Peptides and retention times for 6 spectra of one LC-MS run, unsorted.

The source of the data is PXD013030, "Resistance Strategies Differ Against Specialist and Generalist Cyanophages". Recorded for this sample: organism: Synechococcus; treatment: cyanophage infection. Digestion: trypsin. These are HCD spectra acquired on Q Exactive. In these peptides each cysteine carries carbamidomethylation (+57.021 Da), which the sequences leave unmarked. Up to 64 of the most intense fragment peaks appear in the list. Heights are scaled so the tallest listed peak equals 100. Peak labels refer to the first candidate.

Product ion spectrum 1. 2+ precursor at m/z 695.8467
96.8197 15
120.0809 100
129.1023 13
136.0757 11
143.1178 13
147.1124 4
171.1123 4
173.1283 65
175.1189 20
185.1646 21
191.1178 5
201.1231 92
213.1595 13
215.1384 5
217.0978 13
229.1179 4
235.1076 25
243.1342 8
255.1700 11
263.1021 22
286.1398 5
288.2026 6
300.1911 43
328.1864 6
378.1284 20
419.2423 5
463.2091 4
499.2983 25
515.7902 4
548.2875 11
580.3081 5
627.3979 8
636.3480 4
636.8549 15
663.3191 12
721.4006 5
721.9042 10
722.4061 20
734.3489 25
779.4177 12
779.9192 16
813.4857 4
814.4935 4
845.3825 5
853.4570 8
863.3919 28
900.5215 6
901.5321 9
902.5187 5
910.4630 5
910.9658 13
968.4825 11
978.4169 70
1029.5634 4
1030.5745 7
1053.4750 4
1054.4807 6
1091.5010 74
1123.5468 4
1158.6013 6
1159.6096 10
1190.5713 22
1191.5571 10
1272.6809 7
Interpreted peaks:
175.1189	y1+
288.2026	y2+
419.2423	y3+
548.2875	y4+
734.3489	y6+
863.3919	y7+
978.4169	y8+
1091.5010	y9+
1190.5713	y10+
201.1231	b2+
300.1911	b3+
845.3825	y7-H2O+
173.1283	a2+
185.1646	int. LV-CO
213.1595	int. LV
229.1179	int. LD
328.1864	int. VLD
Proposed peptide: SLVLDEADEMLR, probability 0.99
Probably co-isolated: FDDFDGLLEESSVKPVQR, charge 3, m/z 694.34; its peaks: b2+ 263.1021, b3+ 378.1284, y4+ 499.2983, y8+ 900.5215, y9+ 1029.5634
Eluted at 172.8 min

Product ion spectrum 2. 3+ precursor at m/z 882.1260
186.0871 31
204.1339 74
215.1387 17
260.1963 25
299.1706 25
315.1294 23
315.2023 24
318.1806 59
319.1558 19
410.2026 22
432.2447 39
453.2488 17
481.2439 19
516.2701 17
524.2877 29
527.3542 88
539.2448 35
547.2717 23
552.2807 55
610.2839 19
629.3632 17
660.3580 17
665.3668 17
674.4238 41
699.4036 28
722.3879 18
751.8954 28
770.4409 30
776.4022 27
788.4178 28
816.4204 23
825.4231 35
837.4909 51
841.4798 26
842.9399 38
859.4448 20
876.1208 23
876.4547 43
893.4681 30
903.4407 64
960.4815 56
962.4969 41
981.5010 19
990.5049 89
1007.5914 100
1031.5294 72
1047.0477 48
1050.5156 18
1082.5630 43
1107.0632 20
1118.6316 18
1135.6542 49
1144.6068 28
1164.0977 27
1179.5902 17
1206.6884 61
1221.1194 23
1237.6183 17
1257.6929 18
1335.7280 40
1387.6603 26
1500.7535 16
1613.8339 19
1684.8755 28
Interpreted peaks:
204.1339	y2+
432.2447	y4+
547.2717	y5+
660.3580	y6+
788.4178	y7+
903.4407	y8+
1031.5294	y9+
516.2701	y9++
1257.6929	y11+
1684.8755	y15+
842.9399	y15++
893.4681	y16++
990.5049	y18++
1047.0477	y19++
1082.5630	y20++
1164.0977	y21++
776.4022	y21+++
1237.6183	y22++
825.4231	y22+++
318.1806	b3+
481.2439	b4+
552.2807	b5+
665.3668	b6+
722.3879	b7+
859.4448	b8+
1387.6603	b13+
1500.7535	b14+
1613.8339	b15+
1107.0632	b20++
1221.1194	b22++
981.5010	y18-H2O++
453.2488	a4+
524.2877	a5+
876.1208	p-H2O+++
876.4547	p-NH3+++
Proposed peptide: GLFYAIGHTPNTDLLKDQIDLDGK, probability 0.99
Eluted at 188.6 min

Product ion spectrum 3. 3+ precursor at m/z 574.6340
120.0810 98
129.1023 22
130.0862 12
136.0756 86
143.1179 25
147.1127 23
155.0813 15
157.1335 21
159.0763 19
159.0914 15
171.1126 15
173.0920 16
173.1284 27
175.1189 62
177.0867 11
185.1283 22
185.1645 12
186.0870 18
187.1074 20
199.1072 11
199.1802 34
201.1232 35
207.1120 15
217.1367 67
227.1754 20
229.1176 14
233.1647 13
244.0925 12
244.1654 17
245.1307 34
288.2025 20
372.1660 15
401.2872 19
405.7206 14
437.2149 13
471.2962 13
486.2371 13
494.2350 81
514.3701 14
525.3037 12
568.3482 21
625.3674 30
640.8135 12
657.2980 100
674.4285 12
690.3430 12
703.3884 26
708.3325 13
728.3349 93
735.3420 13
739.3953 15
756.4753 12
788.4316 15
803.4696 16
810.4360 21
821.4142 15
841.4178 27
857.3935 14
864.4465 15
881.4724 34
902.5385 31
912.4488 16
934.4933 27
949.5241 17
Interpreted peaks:
175.1189	y1+
437.2149	y3+
494.2350	y4+
657.2980	y5+
728.3349	y6+
841.4178	y7+
912.4488	y8+
227.1754	b2+
739.3953	b7+
810.4360	b8+
881.4724	b9+
864.4465	b9-NH3+
199.1802	a2+
155.0813	int. TA-H2O
157.1335	int. AL-CO
171.1126	int. PT-CO
173.0920	int. TA
185.1283	int. AL
199.1072	int. PT
244.0925	int. NE
525.3037	int. PTAAAL
120.0810	immonium F
136.0756	immonium Y
Proposed peptide: ILNEPTAAALAYGFDR, probability 0.99
Eluted at 178.9 min

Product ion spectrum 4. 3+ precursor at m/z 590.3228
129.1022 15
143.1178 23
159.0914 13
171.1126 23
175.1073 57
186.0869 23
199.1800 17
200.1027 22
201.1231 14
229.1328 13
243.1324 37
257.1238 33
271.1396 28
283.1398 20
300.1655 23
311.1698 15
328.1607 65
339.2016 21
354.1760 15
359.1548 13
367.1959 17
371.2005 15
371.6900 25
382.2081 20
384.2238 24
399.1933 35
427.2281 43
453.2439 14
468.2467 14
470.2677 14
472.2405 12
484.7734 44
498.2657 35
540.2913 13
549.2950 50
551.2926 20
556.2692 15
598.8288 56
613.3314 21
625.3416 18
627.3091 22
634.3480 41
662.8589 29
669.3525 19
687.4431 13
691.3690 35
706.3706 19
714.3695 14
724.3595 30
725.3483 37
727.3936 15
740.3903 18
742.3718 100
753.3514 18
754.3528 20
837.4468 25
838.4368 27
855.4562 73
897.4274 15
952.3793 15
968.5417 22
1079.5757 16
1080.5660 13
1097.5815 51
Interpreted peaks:
175.1073	y2+
200.1027	b2+
271.1396	b3+
384.2238	b4+
613.3314	b6+
742.3718	b7+
855.4562	b8+
968.5417	b9+
1097.5815	b10+
367.1959	b4-NH3+
468.2467	b5-NH3+
724.3595	b7-H2O+
725.3483	b7-NH3+
837.4468	b8-H2O+
838.4368	b8-NH3+
1079.5757	b10-H2O+
186.0869	int. AGG
257.1238	int. AGGA
359.1548	int. TQE
472.2405	int. ITQE
Proposed peptide: QAAITQEILEVAGGAAAVG, probability 0.90
Eluted at 225.8 min

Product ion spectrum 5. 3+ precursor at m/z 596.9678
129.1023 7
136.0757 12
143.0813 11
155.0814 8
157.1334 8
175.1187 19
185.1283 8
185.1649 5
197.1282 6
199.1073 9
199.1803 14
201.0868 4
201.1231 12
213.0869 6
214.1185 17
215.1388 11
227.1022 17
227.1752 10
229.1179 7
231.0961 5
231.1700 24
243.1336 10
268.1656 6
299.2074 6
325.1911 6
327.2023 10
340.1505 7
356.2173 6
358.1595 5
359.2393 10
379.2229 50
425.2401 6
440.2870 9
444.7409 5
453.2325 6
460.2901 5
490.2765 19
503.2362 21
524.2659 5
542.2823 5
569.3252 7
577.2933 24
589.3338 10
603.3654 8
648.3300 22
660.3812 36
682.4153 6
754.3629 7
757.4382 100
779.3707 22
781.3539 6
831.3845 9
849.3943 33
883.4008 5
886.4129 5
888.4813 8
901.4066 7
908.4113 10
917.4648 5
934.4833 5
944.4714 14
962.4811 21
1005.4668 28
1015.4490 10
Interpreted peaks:
175.1187	y1+
359.2393	y3+
490.2765	y4+
603.3654	y5+
660.3812	y6+
757.4382	y7+
379.2229	y7++
888.4813	y8+
444.7409	y8++
243.1336	b2+
358.1595	b3+
542.2823	b5+
901.4066	b8+
340.1505	b3-H2O+
453.2325	b4-H2O+
524.2659	b5-H2O+
754.3629	b7-H2O+
883.4008	b8-H2O+
215.1388	a2+
268.1656	int. PGL
Proposed peptide: ELDIAETEMPGLMALR, probability 0.99
Eluted at 203.6 min

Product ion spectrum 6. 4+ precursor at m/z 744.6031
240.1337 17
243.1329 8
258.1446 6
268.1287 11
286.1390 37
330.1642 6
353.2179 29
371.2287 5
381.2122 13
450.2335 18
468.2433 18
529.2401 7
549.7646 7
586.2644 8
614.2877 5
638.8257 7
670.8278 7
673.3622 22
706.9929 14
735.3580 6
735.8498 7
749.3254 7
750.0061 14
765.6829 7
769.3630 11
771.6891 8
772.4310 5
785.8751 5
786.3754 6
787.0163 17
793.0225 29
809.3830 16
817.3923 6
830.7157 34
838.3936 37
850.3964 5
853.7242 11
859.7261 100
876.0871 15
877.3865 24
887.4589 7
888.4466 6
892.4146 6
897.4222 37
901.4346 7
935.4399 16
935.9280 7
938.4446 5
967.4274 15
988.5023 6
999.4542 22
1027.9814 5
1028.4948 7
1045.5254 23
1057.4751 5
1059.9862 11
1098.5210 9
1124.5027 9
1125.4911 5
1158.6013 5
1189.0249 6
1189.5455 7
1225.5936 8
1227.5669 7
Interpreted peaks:
769.3630	y6+
999.4542	y8+
1098.5210	y9+
549.7646	y9++
1227.5669	y10+
614.2877	y10++
670.8278	y11++
785.8751	y13++
850.3964	y14++
967.4274	y16++
1059.9862	y18++
706.9929	y18+++
1124.5027	y19++
750.0061	y19+++
1189.0249	y20++
793.0225	y20+++
830.7157	y21+++
859.7261	y22+++
897.4222	y23+++
286.1390	b3+
638.8257	y11-CH4SO++
1027.9814	y18-CH4SO++
268.1287	b3-H2O+
381.2122	b4-H2O+
468.2433	b5-H2O+
258.1446	a3+
243.1329	int. LE
330.1642	int. SLE
786.3754	y13++ isotope
Proposed peptide: EGVISLEEGKSM(+15.99)ETELEVTEGM(+15.99)RFDK, probability 0.99
Eluted at 149.4 min